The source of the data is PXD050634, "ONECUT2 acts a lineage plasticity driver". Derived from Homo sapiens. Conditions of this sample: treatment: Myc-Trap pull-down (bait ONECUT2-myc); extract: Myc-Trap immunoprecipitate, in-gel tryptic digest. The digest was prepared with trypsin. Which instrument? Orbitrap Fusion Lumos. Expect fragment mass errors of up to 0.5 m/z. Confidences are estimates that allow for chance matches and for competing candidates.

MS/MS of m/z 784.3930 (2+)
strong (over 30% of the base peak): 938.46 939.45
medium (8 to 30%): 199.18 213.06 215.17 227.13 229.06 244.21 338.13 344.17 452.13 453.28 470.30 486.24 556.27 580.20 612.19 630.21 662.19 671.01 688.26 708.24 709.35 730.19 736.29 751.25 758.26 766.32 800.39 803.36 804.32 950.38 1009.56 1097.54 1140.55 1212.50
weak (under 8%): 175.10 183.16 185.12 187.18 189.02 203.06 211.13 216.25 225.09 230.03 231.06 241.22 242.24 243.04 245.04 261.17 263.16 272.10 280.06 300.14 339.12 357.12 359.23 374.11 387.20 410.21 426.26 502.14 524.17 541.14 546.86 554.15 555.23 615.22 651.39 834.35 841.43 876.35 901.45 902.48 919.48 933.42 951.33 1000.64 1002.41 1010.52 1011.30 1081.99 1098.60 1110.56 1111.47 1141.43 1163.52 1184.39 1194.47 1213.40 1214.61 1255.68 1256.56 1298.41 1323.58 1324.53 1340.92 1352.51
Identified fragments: 175.10 [y1] | 486.24 [y4] | 615.22 [y5] | 841.43 [y7] | 938.46 [y8] | 1009.56 [y9] | 1140.55 [y10] | 1255.68 [y11] | 1352.51 [y12] | 630.21 [b7] | 272.10 [y2-H2O] | 410.21 [b5-H2O] | 541.14 [b6-H2O] | 612.19 [b7-H2O] | 939.45 [y8 isotope] | 1010.52 [y9 isotope] | 1141.43 [y10 isotope] | 1256.56 [y11 isotope]
Candidates, best first:
- GASPDMAPILEPVDR - confident, 99%
PTMs: none | Chemical formula: C67H110N18O23S | Calculated monoisotopic mass: 1566.7712 Da | Error: +0.2 ppm | Bonds covered: 9 of 14 | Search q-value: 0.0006 | Species: Homo sapiens | Precursor neutral mass: 1566.771 Da